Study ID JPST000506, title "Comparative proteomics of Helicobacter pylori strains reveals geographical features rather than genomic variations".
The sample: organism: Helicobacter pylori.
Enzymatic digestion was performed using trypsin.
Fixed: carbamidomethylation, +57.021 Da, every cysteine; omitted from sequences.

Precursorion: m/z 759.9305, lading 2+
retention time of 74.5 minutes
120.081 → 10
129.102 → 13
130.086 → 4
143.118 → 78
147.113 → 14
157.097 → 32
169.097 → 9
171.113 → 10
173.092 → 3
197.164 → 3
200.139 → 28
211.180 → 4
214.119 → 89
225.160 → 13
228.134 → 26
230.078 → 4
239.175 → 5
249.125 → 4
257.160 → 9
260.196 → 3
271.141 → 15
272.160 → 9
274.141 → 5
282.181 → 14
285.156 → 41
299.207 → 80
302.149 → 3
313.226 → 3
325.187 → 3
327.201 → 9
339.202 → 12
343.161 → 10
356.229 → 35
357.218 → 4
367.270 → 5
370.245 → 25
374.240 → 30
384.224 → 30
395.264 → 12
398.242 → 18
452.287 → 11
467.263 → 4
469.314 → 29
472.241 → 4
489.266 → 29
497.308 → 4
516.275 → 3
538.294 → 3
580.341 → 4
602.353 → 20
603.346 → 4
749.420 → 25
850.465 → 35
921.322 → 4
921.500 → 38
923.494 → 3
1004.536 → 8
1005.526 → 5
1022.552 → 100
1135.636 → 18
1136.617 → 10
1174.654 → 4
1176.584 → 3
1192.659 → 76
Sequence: VGGIGITATFLDNLK
ID confidence: confident
Calculated mass: 1517.8453 Da; Mass error: +0.7 ppm; Backbone bonds with an ion: 13 of 14; Protein match: Bifunctional DNA-directed RNA polymerase subunit beta-beta' (rpoBC, O25806); Protein positions: 1987-2001; Species: Helicobacter pylori; Precursor neutral mass: 1517.846 Da; Order not fixed by the main ion series: V1-G2
Labelled peaks: 147.113 is y1; 260.196 is y2; 374.240 is y3; 489.266 is y4; 602.353 is y5; 749.420 is y6; 850.465 is y7; 921.500 is y8; 1022.552 is y9; 1135.636 is y10; 1192.659 is y11; 157.097 is b2; 214.119 is b3; 327.201 is b4; 384.224 is b5; 497.308 is b6; 130.086 is y1-NH3; 356.229 is y3-H2O; 472.241 is y4-NH3; 1004.536 is y9-H2O; 1005.526 is y9-NH3; 1174.654 is y11-H2O; 580.341 is b7-H2O; 129.102 is a2; 299.207 is a4; 469.314 is a6; 143.118 is int(GI-CO); 171.113 is int(GI); 173.092 is int(TA); 200.139 is int(NL-CO); 228.134 is int(NL); 230.078 is int(DN); 249.125 is int(TF); 272.160 is int(GIT); 274.141 is int(TAT); 285.156 is int(GGIG); 343.161 is int(LDN); 120.081 is immonium F; 603.346 is y5 13C